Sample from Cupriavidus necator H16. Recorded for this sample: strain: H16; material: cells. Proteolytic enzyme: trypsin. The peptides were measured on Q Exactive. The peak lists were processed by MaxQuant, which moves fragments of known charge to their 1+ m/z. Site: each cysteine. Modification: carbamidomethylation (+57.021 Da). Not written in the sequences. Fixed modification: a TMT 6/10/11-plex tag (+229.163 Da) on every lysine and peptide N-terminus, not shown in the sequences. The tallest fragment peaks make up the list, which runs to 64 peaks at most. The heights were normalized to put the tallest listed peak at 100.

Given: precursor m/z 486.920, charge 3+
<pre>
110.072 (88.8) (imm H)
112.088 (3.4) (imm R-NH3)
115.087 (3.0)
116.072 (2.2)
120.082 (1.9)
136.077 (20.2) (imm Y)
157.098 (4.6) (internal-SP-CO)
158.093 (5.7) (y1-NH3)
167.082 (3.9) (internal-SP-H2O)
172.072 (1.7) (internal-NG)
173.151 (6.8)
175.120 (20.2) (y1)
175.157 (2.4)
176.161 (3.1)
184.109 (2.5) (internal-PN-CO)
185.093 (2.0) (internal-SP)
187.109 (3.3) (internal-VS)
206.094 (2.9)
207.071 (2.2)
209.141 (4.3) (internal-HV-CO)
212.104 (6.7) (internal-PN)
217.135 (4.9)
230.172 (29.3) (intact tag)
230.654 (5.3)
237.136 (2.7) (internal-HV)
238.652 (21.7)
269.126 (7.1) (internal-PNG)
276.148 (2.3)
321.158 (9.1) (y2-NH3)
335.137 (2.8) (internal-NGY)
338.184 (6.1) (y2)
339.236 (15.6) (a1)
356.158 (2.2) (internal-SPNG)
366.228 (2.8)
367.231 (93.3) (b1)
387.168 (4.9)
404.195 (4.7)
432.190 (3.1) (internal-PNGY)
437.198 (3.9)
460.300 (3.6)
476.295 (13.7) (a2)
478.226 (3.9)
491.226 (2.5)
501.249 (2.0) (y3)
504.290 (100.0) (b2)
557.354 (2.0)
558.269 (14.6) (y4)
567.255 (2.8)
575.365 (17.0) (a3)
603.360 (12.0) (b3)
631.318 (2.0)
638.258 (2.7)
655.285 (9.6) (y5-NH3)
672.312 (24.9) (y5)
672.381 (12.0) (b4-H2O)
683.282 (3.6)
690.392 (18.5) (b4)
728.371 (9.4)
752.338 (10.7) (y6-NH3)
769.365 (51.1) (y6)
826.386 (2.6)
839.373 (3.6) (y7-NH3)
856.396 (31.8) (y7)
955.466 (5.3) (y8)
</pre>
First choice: HHVSPNGYYR
Chance of being right: 99%
Alternative assignments: none close
Formula: C63[13C]4H96N19[15N]O17
Intensity explained: 86%
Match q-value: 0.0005
Source protein: Large ribosomal subunit protein bL32 (rpmF, Q0K8L7)
Measured neutral mass: 1457.738 Da